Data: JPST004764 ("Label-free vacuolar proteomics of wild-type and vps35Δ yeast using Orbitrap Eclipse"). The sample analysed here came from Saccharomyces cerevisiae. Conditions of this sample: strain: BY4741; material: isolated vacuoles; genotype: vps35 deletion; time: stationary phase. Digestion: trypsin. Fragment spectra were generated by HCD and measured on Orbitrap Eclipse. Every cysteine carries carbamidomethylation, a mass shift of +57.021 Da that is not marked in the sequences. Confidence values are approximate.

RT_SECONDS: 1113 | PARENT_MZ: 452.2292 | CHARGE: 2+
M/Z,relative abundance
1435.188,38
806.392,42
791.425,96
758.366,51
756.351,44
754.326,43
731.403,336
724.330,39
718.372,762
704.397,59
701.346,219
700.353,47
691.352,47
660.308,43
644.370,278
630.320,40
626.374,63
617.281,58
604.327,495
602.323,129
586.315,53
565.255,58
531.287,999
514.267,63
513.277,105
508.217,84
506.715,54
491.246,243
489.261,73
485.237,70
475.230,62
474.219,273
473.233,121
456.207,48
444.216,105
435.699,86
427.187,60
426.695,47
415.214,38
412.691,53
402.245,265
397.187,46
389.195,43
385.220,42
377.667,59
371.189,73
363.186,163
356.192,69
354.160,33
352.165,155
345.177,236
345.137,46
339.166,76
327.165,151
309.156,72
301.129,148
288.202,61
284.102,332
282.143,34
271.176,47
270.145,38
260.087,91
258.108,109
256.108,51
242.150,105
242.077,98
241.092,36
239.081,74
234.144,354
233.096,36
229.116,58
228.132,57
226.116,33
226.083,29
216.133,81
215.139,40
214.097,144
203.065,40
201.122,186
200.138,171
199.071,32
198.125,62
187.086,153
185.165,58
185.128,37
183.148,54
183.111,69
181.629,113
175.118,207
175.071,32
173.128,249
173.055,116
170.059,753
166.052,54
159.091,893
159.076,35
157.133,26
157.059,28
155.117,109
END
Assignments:
| m/z | ion |
|---|---|
| 175.118 | y1 +R |
| 288.202 | y2 +L |
| 402.245 | y3 +N |
| 531.287 | y4 +E |
| 644.370 | y5 +L |
| 731.403 | y6 +S |
| 173.055 | b2 +GD |
| 260.087 | b3 +S |
| 271.176 | y2-NH3 |
| 385.220 | y3-NH3 |
| 513.277 | y4-H2O |
| 242.077 | b3-H2O |
Candidate: GDSLENLR - firm, 99%
Calculated monoisotopic mass: 902.4458 Da
Error: -2.1 ppm
Share of listed intensity explained: 21%
Cleavages seen: 6 of 7
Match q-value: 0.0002
Taxon: Saccharomyces cerevisiae
Measured neutral mass: 902.444 Da
Order taken from the database: G1-D2
Likely also present: WNLQESK, 2+, precursor 452.73. Ions: y2 234.144, b2 301.129, y3 363.186, y4 491.246, y5 604.327, y6 718.372